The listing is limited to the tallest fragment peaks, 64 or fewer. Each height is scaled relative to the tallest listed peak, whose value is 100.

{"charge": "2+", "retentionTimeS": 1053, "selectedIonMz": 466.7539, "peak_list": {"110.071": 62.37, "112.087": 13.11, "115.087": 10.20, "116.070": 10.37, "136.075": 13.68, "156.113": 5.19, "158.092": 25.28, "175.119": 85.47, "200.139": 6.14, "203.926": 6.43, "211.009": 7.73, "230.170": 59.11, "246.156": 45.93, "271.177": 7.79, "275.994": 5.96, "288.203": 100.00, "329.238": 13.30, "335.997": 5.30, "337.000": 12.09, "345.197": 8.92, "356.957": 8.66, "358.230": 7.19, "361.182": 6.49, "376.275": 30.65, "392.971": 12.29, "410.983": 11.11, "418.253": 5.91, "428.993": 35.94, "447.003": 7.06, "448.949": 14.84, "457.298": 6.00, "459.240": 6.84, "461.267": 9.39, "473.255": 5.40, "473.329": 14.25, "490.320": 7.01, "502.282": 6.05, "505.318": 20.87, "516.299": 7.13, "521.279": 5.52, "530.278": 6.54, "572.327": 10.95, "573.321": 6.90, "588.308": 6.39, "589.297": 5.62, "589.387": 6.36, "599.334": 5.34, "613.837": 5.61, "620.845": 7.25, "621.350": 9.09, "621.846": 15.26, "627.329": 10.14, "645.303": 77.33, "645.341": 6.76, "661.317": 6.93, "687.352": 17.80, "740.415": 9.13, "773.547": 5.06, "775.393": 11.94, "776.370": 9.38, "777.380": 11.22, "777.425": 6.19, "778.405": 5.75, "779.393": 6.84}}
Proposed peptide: [+229.1629]-GADVDAR (prob. 55%) / [+229.1629]-DGAVGER (prob. 35%)
More than one sequence is compatible with the scan.
Fragment ions, assuming the first: R-NH3 immonium = 112.087; y1-NH3 = 158.092; y1 = 175.119; cleaved tag = 230.170; y2 = 246.156; b2 = 358.230; y3 = 361.182; b3 = 473.255; b4 = 572.327; b5 = 687.352

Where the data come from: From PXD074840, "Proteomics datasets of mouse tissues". The biological source of the sample is Mus musculus. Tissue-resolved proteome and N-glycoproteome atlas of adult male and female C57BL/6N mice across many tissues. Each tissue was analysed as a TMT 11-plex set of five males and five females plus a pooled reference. Conditions of this sample: strain: C57BL/6N; sex: male and female mixed in TMT set. Proteins were digested with trypsin. Peptides were fragmented with HCD and the spectra were recorded on Orbitrap Exploris 240.